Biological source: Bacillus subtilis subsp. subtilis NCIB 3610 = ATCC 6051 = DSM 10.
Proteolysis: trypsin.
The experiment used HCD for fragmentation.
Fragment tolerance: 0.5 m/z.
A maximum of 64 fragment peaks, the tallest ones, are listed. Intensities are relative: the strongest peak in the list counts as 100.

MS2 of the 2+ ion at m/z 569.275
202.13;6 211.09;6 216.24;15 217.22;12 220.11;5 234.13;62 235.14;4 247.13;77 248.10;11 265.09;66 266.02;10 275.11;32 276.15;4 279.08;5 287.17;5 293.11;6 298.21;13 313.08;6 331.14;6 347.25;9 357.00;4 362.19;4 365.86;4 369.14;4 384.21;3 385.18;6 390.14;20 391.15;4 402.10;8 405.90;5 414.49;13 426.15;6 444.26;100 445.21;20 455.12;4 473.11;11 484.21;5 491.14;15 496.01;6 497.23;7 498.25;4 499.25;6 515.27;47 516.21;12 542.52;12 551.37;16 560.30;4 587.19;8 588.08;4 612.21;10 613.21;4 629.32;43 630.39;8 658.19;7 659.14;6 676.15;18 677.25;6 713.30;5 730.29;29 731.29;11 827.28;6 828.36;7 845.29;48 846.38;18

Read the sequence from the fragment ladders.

Neutral mass 1136.535 Da (precursor m/z 569.275, 2+).

For the y series, read from the C-terminus and start from water plus a proton (19.018):
y2 234.13: +215.11 = a mass that would fit K/Q + S, or N + T
y3 347.25: +113.12 = L/I
y4 444.26: +97.01 = P
y5 515.27: +71.01 = A
y6 629.32: +114.05 = N
y7 730.29: +100.97 = T
y8 845.29: +115.00 = D
Last y ion to MH+: 292.25 = a mass that would fit E + Y

Reading, N- to C-terminus: {292.25}DTNAPL{215.11} (unresolved stretches are given as masses). I and L are not distinguished.

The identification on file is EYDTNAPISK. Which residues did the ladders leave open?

EY weighs 292.106, for the gap of 292.25.
SK weighs 215.127, for the gap of 215.11.
The whole peptide comes to 1136.535 Da, against 1136.535 measured.

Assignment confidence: 99%
Fragment ions: {"444.26": "y4", "265.09": "a2", "234.13": "y2", "845.29": "y8", "515.27": "y5", "629.32": "y6", "275.11": "b2-H2O", "730.29": "y7", "445.21": "y4 M+1", "390.14": "b3-H2O", "846.38": "y8 M+1", "676.15": "b6-H2O", "491.14": "b4-H2O", "516.21": "y5 M+1", "731.29": "y7 M+1", "612.21": "y6-NH3", "347.25": "y3", "630.39": "y6 M+1", "828.36": "y8-NH3", "497.23": "y5-H2O", "426.15": "y4-H2O", "293.11": "b2", "713.30": "y7-NH3", "613.21": "y6-NH3 M+1", "391.15": "b3-H2O M+1"}